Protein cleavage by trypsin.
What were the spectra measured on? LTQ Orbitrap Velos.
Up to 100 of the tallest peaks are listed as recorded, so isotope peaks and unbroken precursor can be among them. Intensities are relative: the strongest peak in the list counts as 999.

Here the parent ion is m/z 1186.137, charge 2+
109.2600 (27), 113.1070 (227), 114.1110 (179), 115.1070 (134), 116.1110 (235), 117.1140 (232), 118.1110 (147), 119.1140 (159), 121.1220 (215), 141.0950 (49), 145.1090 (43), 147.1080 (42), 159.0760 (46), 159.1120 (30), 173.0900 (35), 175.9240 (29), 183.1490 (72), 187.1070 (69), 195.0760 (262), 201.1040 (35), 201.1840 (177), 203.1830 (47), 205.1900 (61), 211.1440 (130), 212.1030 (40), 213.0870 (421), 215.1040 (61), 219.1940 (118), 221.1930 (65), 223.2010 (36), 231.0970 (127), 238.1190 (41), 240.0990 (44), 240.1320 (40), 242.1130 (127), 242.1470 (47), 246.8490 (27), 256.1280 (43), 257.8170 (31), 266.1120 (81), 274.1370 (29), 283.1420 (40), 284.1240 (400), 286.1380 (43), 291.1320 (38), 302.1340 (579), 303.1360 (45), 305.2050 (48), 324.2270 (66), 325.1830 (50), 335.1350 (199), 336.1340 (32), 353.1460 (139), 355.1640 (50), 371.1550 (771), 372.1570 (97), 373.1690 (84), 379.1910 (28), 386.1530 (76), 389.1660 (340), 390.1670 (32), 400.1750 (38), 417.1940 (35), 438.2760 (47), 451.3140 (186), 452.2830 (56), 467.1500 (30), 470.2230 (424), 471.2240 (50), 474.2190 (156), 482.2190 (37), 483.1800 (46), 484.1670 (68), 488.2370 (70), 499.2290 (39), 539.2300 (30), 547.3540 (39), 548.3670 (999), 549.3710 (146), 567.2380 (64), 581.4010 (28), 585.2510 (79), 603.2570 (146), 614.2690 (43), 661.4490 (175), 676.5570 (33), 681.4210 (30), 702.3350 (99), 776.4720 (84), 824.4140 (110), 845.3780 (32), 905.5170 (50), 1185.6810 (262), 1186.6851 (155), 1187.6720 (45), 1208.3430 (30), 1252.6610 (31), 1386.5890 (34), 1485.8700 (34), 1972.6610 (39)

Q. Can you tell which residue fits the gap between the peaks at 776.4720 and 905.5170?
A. Gap 129.0450: glutamate (E), residue mass 129.0426.

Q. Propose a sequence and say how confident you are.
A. [Acetyl]-STASVDVANPLLQQEDLPK[iTRAQ8plex] - 99%

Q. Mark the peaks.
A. y1+ (451.3140); y2+ (548.3670); y3+ (661.4490); y4+ (776.4720); y5+ (905.5170); b2+ (231.0970); b3+ (302.1340); b4+ (389.1660); b5+ (488.2370); b6+ (603.2570); b7+ (702.3350); b2-H2O+ (213.0870); b3-H2O+ (284.1240); b4-H2O+ (371.1550); b5-H2O+ (470.2230); b6-H2O+ (585.2510); a3+ (274.1370); internal-AS (159.0760); internal-SV-CO (159.1120); internal-TA (173.0900); internal-PL-CO (183.1490); internal-SV (187.1070); internal-PL (211.1440); internal-NP (212.1030); internal-LQ (242.1470); internal-DVA (286.1380); internal-PLL (324.2270); internal-NPL (325.1830); internal-ASVD (373.1690); internal-PLLQ (452.2830); tag reporter (113.1070); tag reporter (114.1110); tag reporter (115.1070); tag reporter (116.1110); tag reporter (117.1140); tag reporter (118.1110); tag reporter (119.1140); tag reporter (121.1220); b3+ iso1 (303.1360); b4-H2O+ iso1 (372.1570); b4+ iso1 (390.1670); b5-H2O+ iso1 (471.2240); y2+ iso1 (549.3710)

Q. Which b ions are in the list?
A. b2, b3, b4, b5, b6 and b7.